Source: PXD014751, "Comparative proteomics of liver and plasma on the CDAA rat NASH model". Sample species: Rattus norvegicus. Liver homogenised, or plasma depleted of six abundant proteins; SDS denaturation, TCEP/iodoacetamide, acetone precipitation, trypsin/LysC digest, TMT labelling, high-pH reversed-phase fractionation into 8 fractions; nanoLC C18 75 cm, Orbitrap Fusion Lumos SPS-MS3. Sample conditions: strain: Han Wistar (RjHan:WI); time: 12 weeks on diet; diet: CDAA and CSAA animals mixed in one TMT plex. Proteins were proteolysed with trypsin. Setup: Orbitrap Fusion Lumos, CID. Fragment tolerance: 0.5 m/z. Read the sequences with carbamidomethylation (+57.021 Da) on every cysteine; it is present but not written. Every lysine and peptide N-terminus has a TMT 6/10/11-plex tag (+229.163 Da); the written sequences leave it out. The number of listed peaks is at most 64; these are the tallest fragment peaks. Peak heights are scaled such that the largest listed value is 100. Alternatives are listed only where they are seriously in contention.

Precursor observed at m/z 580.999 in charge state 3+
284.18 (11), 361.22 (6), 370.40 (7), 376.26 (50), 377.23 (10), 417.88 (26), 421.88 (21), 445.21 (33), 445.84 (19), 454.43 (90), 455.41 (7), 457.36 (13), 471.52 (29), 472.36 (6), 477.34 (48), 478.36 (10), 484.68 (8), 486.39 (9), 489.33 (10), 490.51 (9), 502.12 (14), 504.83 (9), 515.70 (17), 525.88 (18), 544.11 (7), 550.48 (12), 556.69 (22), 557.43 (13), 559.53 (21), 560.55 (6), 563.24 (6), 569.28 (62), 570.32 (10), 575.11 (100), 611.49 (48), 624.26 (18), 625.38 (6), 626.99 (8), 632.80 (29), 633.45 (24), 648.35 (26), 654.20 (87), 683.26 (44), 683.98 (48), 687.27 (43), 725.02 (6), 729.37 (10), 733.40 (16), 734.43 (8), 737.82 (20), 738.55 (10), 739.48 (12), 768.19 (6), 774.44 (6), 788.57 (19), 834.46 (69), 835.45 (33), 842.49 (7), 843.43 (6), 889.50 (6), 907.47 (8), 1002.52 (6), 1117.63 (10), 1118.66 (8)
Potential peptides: {"LNIYTPADFTK": "firm"}
Modified residues: only the fixed ones
Elemental formula: C76[13C]8H131N15[15N]2O22
Matched intensity: 49%
Bonds covered: 7 of 10
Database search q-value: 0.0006
Specificity: one end was not made by the enzyme
Order not fixed by the main ion series: L1-N2, I3-Y4, P6-A7
Peak annotations: {"y1": 376.26, "y2": 477.34, "y3": 624.26, "y4": 739.48, "y4(2+)": 370.40, "y6": 907.47, "y6(2+)": 454.43, "y7(2+)": 504.83, "b2": 457.36, "b4": 733.40, "b5": 834.46, "b5(2+)": 417.88, "b7": 1002.52, "b7(2+)": 502.12, "b8": 1117.63, "b8(2+)": 559.53, "b9(2+)": 632.80, "b10(2+)": 683.26, "y6-H2O": 889.50, "b8-H2O(2+)": 550.48, "parent-H2O(3+)": 575.11, "y1 M+1": 377.23, "y2 M+1": 478.36, "y3 M+1": 625.38, "b4 M+1": 734.43, "b5 M+1": 835.45, "b8 M+1": 1118.66}